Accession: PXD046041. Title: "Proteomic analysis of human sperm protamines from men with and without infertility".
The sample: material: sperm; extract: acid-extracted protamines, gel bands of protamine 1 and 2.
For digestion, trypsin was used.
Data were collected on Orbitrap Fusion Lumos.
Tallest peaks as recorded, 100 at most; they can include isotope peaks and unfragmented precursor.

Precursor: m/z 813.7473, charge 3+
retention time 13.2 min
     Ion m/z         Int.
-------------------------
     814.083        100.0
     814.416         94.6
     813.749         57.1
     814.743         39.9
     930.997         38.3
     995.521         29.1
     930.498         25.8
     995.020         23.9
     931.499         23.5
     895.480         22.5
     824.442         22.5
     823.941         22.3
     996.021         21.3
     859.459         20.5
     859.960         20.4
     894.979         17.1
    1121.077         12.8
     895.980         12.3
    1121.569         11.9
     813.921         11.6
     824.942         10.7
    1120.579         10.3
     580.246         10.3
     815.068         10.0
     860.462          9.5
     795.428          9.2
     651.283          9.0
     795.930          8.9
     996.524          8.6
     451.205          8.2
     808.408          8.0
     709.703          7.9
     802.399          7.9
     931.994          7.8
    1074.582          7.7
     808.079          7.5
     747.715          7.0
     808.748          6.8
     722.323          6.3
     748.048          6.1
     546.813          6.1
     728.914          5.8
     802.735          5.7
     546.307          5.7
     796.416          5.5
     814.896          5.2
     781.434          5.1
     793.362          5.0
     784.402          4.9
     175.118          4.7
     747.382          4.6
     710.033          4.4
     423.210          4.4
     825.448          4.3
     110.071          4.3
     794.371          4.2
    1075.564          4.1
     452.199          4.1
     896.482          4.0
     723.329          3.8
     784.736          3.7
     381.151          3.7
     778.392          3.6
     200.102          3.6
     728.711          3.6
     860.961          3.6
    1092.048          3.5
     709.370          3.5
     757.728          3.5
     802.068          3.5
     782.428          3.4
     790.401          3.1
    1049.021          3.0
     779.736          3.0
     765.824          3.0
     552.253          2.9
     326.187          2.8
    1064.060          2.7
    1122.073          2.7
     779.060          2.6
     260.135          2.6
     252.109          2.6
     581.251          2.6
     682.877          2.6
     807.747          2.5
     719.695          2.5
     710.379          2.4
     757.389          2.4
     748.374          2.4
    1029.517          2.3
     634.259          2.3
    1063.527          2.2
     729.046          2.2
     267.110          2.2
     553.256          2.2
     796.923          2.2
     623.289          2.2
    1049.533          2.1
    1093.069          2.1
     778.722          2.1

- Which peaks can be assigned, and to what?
  y1 +R = 175.118, y8 = 781.434, y11^2 +PGR = 546.307, y14^2 +SSV = 682.877, y16^2 +PQ = 795.428, y17^2 +G = 823.941, y18^2 +A = 859.459, y19^2 +A = 894.979, y20^2 +A = 930.498, y21^2 +E = 995.020, y23^2 +GH = 1092.048, y24^2 +G = 1120.579, y24^3 = 747.382, b2 +AQ = 200.102, b5 +GGH = 451.205, b6 +E = 580.246, b7 +A = 651.283, b8 +A = 722.323, b9 +A = 793.362, b23^2 = 1049.021, y3-17 = 326.187, y11-17 = 1074.582, b7-17 = 634.259, a5 = 423.210, a6 = 552.253, a7 = 623.289, precursor-18^3 = 807.747, precursor-17^3 = 808.079, precursor^3 = 813.749, internal GGH = 252.109, internal HE = 267.110, internal GGHE = 381.151, imm. H = 110.071, y11^2 M+1 = 546.813, a6 M+1 = 553.256, b6 M+1 = 581.251, b8 M+1 = 723.329, y24^3 M+1 = 747.715, y24^3 M+2 = 748.048, b9 M+1 = 794.371, y16^2 M+1 = 795.930, precursor-17^3 M+1 = 808.408, precursor-17^3 M+2 = 808.748, precursor^3 M+1 = 814.083, precursor^3 M+2 = 814.416, y17^2 M+1 = 824.442, y17^2 M+2 = 824.942, y17^2 M+3 = 825.448, y18^2 M+1 = 859.960, y18^2 M+2 = 860.462, y18^2 M+3 = 860.961, y19^2 M+1 = 895.480, y19^2 M+2 = 895.980, y19^2 M+3 = 896.482, y20^2 M+1 = 930.997, y20^2 M+2 = 931.499, y20^2 M+3 = 931.994, y21^2 M+1 = 995.521, y21^2 M+2 = 996.021, y21^2 M+3 = 996.524, y24^2 M+1 = 1121.077, y24^2 M+2 = 1121.569, y24^2 M+3 = 1122.073

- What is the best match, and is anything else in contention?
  {"AQGGHEAAAGPQSSVPGRPAQAAPAR": 0.99}